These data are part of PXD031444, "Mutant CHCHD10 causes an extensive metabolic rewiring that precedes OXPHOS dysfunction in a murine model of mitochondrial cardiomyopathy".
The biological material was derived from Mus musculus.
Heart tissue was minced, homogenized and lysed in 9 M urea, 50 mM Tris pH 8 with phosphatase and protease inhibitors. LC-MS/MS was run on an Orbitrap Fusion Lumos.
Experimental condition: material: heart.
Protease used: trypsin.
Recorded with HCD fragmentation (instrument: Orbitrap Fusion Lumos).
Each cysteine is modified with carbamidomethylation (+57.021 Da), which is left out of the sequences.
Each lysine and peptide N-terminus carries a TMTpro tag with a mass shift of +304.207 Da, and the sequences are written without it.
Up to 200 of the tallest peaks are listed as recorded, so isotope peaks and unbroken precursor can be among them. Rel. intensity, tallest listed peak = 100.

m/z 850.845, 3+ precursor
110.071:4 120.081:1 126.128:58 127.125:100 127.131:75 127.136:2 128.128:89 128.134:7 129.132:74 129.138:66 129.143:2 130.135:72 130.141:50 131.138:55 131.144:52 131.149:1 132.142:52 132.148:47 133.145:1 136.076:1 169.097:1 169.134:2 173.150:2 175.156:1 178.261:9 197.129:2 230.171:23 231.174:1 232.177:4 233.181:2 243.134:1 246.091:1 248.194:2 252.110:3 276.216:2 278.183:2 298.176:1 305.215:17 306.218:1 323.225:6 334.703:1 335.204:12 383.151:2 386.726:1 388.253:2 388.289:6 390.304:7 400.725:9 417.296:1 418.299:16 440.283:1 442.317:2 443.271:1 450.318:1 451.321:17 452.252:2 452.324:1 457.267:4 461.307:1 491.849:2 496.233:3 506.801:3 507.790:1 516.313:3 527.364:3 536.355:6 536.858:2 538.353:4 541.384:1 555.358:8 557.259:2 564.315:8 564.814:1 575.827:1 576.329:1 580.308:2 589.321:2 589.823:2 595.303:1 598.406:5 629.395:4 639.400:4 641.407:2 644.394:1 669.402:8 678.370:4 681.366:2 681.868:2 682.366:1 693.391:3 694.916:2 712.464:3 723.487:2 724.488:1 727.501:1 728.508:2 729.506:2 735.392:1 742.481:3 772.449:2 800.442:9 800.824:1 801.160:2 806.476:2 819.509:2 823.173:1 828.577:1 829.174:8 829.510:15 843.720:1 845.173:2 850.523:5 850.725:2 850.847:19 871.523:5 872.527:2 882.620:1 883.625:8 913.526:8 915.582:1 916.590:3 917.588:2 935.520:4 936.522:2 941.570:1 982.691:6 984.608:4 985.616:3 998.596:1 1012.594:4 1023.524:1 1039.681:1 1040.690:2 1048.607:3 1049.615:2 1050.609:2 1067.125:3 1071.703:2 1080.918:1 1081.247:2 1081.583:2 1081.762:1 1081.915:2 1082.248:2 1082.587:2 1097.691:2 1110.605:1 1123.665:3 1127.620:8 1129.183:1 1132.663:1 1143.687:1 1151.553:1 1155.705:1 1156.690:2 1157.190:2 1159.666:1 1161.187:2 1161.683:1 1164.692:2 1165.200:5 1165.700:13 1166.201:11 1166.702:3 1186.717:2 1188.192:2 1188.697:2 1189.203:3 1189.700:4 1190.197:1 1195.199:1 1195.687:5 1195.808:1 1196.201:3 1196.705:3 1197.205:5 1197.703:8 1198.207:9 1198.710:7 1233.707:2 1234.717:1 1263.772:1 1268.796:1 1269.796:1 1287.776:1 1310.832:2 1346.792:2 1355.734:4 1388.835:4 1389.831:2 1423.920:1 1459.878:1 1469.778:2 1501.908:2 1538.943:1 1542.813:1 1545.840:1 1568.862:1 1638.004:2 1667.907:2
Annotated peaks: 451.321 -> y1 +K; 883.625 -> y2 +K; 442.317 -> y2^2; 982.691 -> y3 +V; 491.849 -> y3^2; 1081.762 -> y4 +V; 541.384 -> y4^2; 1195.808 -> y5 +N; 598.406 -> y5^2; 1310.832 -> y6 +D; 1423.920 -> y7 +L; 712.464 -> y7^2; 1538.943 -> y8 +D; 1638.004 -> y9 +V; 819.509 -> y9^2; 941.570 -> y11^2 +MI; 998.596 -> y12^2 +N; 1067.125 -> y13^2 +H; 418.299 -> b1 +L; 555.358 -> b2 +H; 278.183 -> b2^2; 669.402 -> b3 +N; 335.204 -> b3^2; 800.442 -> b4 +M; 400.725 -> b4^2; 913.526 -> b5 +I; 457.267 -> b5^2; 1012.594 -> b6 +V; 506.801 -> b6^2; 1127.620 -> b7 +D; 564.315 -> b7^2; 1355.734 -> b9 +LD; 678.370 -> b9^2; 1469.778 -> b10 +N; 735.392 -> b10^2; 1667.907 -> b12 +VV; 1050.609 -> b13^2 +K; 1110.605 -> b7-NH3; 390.304 -> a1; 527.364 -> a2; 641.407 -> a3; 772.449 -> a4; 845.173 -> p-NH3^3; 850.847 -> p^3; 246.091 -> NM internal; 252.110 -> HN internal; 383.151 -> HNM internal; 496.233 -> HNMI internal; 110.071 -> immonium H; 305.215 -> tag ion; 126.128 -> reporter; 127.125 -> reporter; 127.131 -> reporter; 127.136 -> reporter; 128.128 -> reporter; 128.134 -> reporter; 129.132 -> reporter; 129.138 -> reporter; 129.143 -> reporter; 130.135 -> reporter; 130.141 -> reporter; 131.138 -> reporter; 131.144 -> reporter; 131.149 -> reporter; 132.142 -> reporter; 132.148 -> reporter; 133.145 -> reporter; 306.218 -> tag ion isotope; 452.324 -> y1 isotope; 564.814 -> b7^2 isotope
Interpretation: LHNMIVDLDNVVKK [very strong]
Theoretical neutral mass: 2549.5185 Da; Share of listed intensity explained: 75%; Bonds covered: 13 of 13; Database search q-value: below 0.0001; Protein's organism: Mus musculus
Probable co-eluting peptide: M[Oxidation]QLLEIITTDKTSK [z=3] - 538.353 -> y2; 580.308 -> b2; 639.400 -> y3; 693.391 -> b3; 806.476 -> b4; 935.520 -> b5; 1048.607 -> b6; 1071.703 -> y4; 1161.683 -> b7; 1287.776 -> y6; 1388.835 -> y7; 1501.908 -> y8